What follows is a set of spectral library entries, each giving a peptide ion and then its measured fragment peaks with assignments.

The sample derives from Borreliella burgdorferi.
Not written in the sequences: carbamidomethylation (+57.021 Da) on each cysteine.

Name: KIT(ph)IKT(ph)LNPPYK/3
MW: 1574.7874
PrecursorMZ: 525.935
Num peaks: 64
98.097 8
110.071 10
120.081 14
129.102 17 y1-H2O
130.086 4 y1-NH3
136.076 12 imm. Y
143.118 100
147.113 7 y1
169.134 41
169.170 6
175.119 5
178.209 7
197.129 14
197.165 9
207.113 11
207.124 4
212.103 3 b3++
225.160 3 b2-NH3
235.108 8
235.119 14
242.187 33 b2
244.166 4
262.119 4
270.182 4
283.144 5
313.151 4
316.166 3
322.188 73
349.152 5
366.160 6
422.210 6
427.234 16
431.215 14
470.737 12 b7-H2O++
479.245 7
479.742 26 b7++
482.566 5
514.916 4
536.763 4 b8++
540.242 4
578.313 7
610.298 3
615.782 5
623.315 10
625.368 8
637.295 11
644.807 5
653.814 17
661.353 3
694.343 3
694.839 3
703.347 8
707.355 7
723.346 4
724.363 34
740.430 3
756.412 4
853.461 41
861.422 13
940.464 4 b7-H2O
958.475 48 b7
985.438 10
1072.517 9 b8
1084.505 6
ID confidence: good, 95%

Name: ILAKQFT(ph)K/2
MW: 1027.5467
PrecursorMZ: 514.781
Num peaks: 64
84.081 6 imm. K-NH3
86.097 100 imm. L/I
87.055 3
129.102 10 y1-H2O
130.087 4 y1-NH3
147.113 5 y1
159.113 4
167.093 12
173.129 4
187.108 7
187.145 4
198.088 8
199.072 3
199.181 42 a2
201.124 10
214.119 6
215.139 3
216.098 54
227.176 17 b2
282.182 11
284.161 6
297.157 3
298.141 3
301.151 8
311.172 3
315.167 17
324.131 4
342.157 6
366.178 4 y5++
377.158 4
380.194 4
381.177 3
384.189 8
395.168 19
398.204 9
401.697 8 y6++
402.199 12
408.226 4
414.236 4
452.252 3
458.239 16 y7++
470.263 3
497.273 7
498.257 3
508.253 5
542.237 12
602.306 18
627.326 4
655.321 6
656.280 6
657.270 3
674.291 3
713.337 4 y5-H2O
731.349 10 y5
767.350 3
768.406 4
769.366 4
770.353 3
784.375 4 y6-H2O
785.361 8 y6-NH3
787.374 3
802.386 66 y6
898.446 4 y7-NH3
915.470 32 y7
ID confidence: firm, 98%

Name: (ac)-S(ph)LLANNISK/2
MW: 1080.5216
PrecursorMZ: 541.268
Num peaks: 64
84.081 36 imm. K-NH3
86.097 100 imm. L/I
87.056 35 imm. N
88.040 14
129.103 55 y1-H2O
130.087 31 y1-NH3
147.113 47 y1
158.093 9
186.088 29
200.140 10
206.057 15
207.041 16
216.135 26 y2-H2O
224.067 10
228.135 12
234.052 21
234.145 91 y2
250.119 8
251.078 26
252.062 78
257.125 25
269.089 16
274.119 11
276.135 9
299.172 11 internal LAN
302.115 10
319.141 41
320.125 46
336.168 26
337.152 56
347.136 8
347.230 31 y3
348.120 9
354.142 8
364.163 11
365.147 22
371.168 18
416.158 9
434.168 8
444.152 8
444.247 11 y4-NH3
451.195 10
461.179 11
461.273 32 y4
462.164 14
467.226 10
478.206 15
479.190 38
484.253 14
532.216 16
532.310 55
533.201 16
549.243 14
550.227 48
603.347 51
613.331 10
620.280 8
621.265 17 b5
683.340 9
700.364 36
717.390 66
728.359 21
735.309 12 b6
830.475 9
ID confidence: firm, 98%